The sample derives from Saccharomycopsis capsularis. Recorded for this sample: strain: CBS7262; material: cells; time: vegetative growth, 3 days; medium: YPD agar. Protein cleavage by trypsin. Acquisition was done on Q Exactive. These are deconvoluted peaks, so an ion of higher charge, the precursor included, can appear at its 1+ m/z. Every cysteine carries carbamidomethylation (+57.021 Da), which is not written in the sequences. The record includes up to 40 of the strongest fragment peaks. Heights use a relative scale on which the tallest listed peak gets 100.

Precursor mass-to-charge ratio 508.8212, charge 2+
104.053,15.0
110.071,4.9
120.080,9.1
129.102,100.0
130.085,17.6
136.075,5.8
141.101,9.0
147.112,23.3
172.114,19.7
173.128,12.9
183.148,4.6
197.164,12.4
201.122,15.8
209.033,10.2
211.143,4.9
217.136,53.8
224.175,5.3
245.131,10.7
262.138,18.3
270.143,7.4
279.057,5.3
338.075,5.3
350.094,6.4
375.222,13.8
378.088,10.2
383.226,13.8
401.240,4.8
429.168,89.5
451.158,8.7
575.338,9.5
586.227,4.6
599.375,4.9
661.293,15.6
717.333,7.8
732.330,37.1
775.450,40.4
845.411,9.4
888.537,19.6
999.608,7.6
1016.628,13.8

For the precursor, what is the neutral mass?
The expression (m/z − 1.00728) × 2 evaluates to 1015.628 Da.

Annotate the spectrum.
y1 +K at 147.112 | y3 +DI at 375.222 | y5 +SI at 575.338 | y7 +SL at 775.450 | y1-H2O at 129.102 | y1-NH3 at 130.085 | b2-H2O at 224.175 | p at 1016.628

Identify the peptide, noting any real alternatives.
IKSLSIDIK [fairly confident]

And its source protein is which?
Tyrosine specific protein phosphatases domain-containing protein (DASC09_041060, A0AAV5QQE1, Saccharomycopsis crataegensis), residues 341 to 349.

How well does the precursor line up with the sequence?
By calculation the m/z is 508.8211, which means an error of +0.1 ppm.